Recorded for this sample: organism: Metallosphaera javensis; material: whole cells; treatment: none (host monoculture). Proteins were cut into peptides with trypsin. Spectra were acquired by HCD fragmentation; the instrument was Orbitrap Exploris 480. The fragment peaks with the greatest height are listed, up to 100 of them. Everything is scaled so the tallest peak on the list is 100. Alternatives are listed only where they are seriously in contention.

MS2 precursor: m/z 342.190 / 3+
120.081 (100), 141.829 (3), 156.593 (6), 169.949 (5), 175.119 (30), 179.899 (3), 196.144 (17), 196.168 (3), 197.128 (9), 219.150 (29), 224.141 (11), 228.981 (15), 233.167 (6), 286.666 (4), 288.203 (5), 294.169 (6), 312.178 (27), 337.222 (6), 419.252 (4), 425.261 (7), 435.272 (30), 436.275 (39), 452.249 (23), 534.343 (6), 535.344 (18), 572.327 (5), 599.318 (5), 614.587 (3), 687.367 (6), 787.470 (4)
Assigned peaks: [(120.081, "immonium F"), (156.593, "y2^2+"), (175.119, "y1"), (197.128, "a2"), (286.666, "y4^2+"), (294.169, "y2-18"), (312.178, "y2"), (425.261, "y3"), (572.327, "y4"), (687.367, "y5")]
Candidates:
* [Gln->pyro-Glu]-QIIDFIHR [0.99]
Mods: cyclisation to pyroglutamate on the N-terminus | Theoretical neutral mass: 1023.5502 Da | Matched intensity: 46% | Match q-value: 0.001